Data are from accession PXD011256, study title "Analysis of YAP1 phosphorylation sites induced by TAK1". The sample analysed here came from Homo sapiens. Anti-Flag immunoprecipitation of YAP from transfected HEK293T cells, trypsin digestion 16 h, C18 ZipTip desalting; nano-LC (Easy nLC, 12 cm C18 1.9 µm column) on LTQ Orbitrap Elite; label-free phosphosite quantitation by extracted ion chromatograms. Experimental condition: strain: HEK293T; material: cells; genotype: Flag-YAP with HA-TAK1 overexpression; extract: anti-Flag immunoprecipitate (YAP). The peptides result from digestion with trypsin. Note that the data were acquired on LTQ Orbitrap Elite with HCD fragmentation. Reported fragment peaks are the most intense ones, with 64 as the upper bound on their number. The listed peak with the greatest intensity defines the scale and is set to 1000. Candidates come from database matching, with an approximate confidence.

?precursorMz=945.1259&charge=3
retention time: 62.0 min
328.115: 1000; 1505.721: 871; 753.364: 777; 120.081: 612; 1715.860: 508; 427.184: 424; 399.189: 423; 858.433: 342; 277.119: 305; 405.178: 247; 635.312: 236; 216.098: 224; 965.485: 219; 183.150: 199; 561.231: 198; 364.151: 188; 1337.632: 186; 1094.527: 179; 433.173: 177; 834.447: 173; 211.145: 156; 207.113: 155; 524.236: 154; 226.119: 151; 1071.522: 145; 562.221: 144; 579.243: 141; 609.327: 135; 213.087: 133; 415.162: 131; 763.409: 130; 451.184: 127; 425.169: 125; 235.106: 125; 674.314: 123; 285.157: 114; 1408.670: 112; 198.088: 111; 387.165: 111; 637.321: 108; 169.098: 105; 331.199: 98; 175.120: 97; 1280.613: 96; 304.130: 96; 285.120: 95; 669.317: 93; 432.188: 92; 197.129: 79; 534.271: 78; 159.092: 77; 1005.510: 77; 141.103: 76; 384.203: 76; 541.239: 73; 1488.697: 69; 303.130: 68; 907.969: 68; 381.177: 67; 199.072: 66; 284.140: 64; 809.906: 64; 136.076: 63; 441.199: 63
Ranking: {"QSSFEIPDDVPLPAGWEMAKTSSGQR": "very strong, 99%"}
Modified residues: none | Mass error: +6.0 ppm | Backbone bonds with an ion: 17 of 25 | Source protein: Transcriptional coactivator YAP1 (YAP1, P46937) | Location: 162-187 | Species: Homo sapiens
Assignments:
120.081,Imm-F
141.103,internal PA-CO
159.092,Imm-W
169.098,internal PA
175.120,y1
183.150,internal IP-CO
197.129,internal VP
198.088,b2-H2O
199.072,b2-NH3
207.113,internal SF-CO
211.145,internal IP
213.087,internal PD
216.098,b2
226.119,internal PAG
235.106,internal SF
277.119,internal FE
285.120,b3-H2O
303.130,b3
328.115,internal PDD
364.151,internal SFE
427.184,internal PDDV
432.188,b4-H2O
433.173,b4-NH3
441.199,internal IPDD
451.184,internal SSFE
524.236,internal PDDVP
541.239,internal PAGWE
561.231,b5-H2O
562.221,b5-NH3
579.243,b5
635.312,y6
637.321,internal PDDVPL
669.317,y12++
674.314,b6-H2O
753.364,y14++
763.409,y7
809.906,y15++
834.447,y8
858.433,y16++
907.969,y17++
965.485,y9
1071.522,y20++
1094.527,y10
1280.613,y11
1337.632,y12
1408.670,y13
1488.697,y14-NH3
1505.721,y14
1715.860,y16